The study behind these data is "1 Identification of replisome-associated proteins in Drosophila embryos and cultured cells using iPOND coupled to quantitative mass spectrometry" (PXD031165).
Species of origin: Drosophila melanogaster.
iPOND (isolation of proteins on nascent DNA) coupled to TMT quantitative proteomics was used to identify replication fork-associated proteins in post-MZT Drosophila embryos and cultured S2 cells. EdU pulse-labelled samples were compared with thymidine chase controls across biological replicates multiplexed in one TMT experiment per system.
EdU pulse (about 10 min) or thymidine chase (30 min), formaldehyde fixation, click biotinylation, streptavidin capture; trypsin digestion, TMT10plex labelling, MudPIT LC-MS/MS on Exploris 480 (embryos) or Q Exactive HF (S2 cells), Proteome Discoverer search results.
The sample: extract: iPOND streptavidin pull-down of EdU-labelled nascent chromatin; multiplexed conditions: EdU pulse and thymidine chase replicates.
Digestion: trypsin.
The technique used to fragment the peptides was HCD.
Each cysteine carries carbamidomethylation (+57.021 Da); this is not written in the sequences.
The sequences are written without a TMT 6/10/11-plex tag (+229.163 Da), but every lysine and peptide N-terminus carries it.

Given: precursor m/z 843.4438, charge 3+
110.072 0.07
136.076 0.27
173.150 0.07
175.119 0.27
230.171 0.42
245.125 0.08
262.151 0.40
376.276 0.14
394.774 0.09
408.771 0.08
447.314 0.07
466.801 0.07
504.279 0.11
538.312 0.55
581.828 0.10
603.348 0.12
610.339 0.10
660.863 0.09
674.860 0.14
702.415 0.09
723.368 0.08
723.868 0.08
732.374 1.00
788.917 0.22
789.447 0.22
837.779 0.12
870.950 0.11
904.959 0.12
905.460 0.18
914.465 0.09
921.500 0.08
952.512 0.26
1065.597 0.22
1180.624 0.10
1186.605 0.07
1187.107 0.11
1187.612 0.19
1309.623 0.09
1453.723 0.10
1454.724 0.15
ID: KTQGSDSGEDLYSVVLESR (99%)
Calculated monoisotopic mass: 2527.3172 Da | Bonds covered: 13 of 18 | Neutral mass: 2527.310 Da
Ions assigned: Y immonium = 136.076; y1 = 175.119; tag ion = 230.171; y2-NH3 = 245.125; y2 = 262.151; b3++ = 408.771; y4 = 504.279; b6++ = 538.312; b7++ = 581.828; y5 = 603.348; b8++ = 610.339; b9++ = 674.860; y6 = 702.415; b10-H2O++ = 723.368; b10-H2O++ isotope = 723.868; b10++ = 732.374; b11++ = 788.917; y7 = 789.447; parent-NH3+++ = 837.779; b13-H2O++ = 904.959; b13-H2O++ isotope = 905.460; y8 = 952.512; y9 = 1065.597; y10 = 1180.624; y13 = 1453.723; y13 isotope = 1454.724